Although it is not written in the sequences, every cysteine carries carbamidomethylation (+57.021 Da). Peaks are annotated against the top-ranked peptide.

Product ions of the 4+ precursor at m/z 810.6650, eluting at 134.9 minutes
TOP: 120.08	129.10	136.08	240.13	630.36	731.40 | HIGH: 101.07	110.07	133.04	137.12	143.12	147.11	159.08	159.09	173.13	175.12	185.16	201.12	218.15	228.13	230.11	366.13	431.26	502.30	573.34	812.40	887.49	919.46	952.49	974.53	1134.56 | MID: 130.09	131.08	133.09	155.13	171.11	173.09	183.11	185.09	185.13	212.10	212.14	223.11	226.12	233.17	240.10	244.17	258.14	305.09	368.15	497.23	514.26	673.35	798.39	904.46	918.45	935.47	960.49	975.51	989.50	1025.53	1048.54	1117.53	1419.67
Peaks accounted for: 147.11 y1, 218.15 y2, 431.26 y4, 502.30 y5, 573.34 y6, 630.36 y7, 731.40 y8, 887.49 y10, 974.53 y11, 1134.56 y12, 960.49 y20 2+, 159.08 b2, 258.14 b3, 129.10 y1-H2O, 130.09 y1-NH3, 201.12 y2-NH3, 1117.53 y12-NH3, 240.13 b3-H2O, 131.08 a2, 212.10 internal TGA-H2O, 230.11 internal TGA, 305.09 internal CSG, 101.07 imm(Q), 133.04 imm(C(cam))
Possible peptides: {"GTVQTGMDTTKTVLTGTKDAVCSGVTGAANVAK": "90%"}
Chemical formula: C133H231N39O50S2
Monoisotopic mass: 3238.6173 Da
Protein match: Perilipin-4 (PLIN4, Q96Q06)
Location: 779-811
Order taken from the database: G1-T2, Q4-V13, L14-V21, G24-V25, N30-V31

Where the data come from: Source species: Homo sapiens. Conditions of this sample: material: breast tumour tissue (FFPE) spiked with super-SILAC mix. The peptides result from digestion with trypsin. Dissociation method: HCD.